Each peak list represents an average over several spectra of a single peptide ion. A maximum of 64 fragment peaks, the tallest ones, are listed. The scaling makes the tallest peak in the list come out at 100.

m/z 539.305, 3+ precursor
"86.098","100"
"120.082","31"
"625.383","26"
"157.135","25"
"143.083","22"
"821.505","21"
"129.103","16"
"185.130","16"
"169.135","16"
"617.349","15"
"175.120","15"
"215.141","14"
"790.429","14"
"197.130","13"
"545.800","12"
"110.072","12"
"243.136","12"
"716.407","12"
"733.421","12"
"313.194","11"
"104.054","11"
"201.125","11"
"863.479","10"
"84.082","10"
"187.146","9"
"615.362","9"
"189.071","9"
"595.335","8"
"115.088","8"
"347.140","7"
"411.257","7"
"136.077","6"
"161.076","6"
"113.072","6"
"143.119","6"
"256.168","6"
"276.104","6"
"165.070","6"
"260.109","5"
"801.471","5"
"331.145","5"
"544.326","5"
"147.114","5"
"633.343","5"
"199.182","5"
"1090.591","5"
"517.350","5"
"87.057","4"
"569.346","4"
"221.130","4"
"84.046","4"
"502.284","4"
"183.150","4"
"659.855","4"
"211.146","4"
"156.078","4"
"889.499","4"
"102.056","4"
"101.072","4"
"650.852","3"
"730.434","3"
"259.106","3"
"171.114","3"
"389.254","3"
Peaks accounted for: y1 (175.120), y3 (389.254), y4 (517.350), y6 (733.421), y9++ (502.284), y10 (1090.591), y10++ (545.800), y11++ (595.335), y12++ (659.855), b2 (185.130), y12-H2O++ (650.852), a2 (157.135), internal SGN (259.106), Imm-E-H2O (84.046), Imm-K-NH3 (84.082), Imm-L/I (86.098), Imm-N (87.057), Imm-E (102.056)
Candidate: ALLEVSGNVTDKTLR [99%]
Modified residues: none; Theoretical neutral mass: 1614.8941 Da; Cleavages seen: 9 of 14; Protein match: Nicotinate-nucleotide pyrophosphorylase [carboxylating] (nadC, P30011); Residues: 254-268; Residues whose order the peaks leave open: A1-L2, G7-V9, T10-D11, T13-L14

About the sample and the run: The sample analysed here came from Escherichia coli. The data were collected using HCD fragmentation.